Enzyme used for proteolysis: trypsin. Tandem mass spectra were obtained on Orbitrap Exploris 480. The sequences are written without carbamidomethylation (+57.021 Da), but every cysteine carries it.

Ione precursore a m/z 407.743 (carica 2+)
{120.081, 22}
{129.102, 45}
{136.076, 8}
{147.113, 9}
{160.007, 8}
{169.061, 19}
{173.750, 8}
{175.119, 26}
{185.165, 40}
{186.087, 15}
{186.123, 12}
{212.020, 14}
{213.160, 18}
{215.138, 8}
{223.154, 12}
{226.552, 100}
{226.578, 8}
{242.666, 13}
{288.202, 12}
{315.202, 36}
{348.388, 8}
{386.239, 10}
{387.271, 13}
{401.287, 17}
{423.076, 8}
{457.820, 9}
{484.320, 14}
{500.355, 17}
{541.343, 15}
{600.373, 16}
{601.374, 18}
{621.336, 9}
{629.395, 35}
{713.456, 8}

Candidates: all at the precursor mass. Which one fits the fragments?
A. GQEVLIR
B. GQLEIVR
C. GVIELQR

The answer is A. The number of matched b and y ions is 7 for A, 5 for B and 1 for C.

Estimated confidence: 98%
Ion assignments: {"169.061": "b2-NH3", "175.119": "y1", "186.087": "b2", "288.202": "y2", "315.202": "y5²⁺", "401.287": "y3", "500.355": "y4", "629.395": "y5"}